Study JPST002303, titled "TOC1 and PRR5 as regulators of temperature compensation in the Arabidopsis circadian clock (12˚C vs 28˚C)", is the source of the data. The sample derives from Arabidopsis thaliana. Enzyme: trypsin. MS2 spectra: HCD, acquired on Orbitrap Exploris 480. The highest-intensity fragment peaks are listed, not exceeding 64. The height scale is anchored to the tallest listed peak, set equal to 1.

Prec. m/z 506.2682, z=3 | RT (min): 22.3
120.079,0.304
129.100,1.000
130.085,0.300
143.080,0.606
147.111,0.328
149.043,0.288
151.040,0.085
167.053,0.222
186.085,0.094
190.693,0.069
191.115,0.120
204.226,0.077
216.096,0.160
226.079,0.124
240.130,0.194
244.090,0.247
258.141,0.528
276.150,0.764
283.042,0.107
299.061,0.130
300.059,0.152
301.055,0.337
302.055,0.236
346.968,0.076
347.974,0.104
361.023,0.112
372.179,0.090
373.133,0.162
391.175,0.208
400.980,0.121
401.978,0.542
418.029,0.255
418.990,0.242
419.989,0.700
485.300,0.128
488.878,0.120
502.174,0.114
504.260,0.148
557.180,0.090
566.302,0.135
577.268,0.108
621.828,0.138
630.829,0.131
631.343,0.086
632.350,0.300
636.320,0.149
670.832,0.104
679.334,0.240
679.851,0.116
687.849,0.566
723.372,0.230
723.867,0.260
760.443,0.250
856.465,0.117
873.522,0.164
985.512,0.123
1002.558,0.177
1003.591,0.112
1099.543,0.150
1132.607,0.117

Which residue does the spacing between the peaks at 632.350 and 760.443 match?
Gap 128.093: lysine (K), residue mass 128.095.

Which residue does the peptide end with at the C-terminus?
Lysine, written K.

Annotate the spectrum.
- y1-H2O, 129.100
- y1-NH3, 130.085
- b2, 143.080
- y1, 147.111
- y2-H2O, 258.141
- y2, 276.150
- int NEE, 373.133
- y3, 391.175
- int KKLD, 485.300
- int NEEE, 502.174
- y4, 504.260
- y9++, 566.302
- y10-H2O++, 621.828
- y10++, 630.829
- y5, 632.350
- y11-NH3++, 679.334
- y11++, 687.849
- y12++, 723.372
- y12++ isotope, 723.867
- y6, 760.443
- y7, 873.522
- y8, 1002.558

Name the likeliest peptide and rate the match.
1. AANEEELKKLDEK	firm

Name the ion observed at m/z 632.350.
Identity of m/z 632.350: y5 - the last 5 residues (KLDEK), charge 1+.

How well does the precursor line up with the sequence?
We calculate m/z 506.2666, so the error is +3.1 ppm.

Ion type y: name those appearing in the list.
y1, y2, y3, y4, y5, y6, y7, y8, y9, y10, y11 and y12.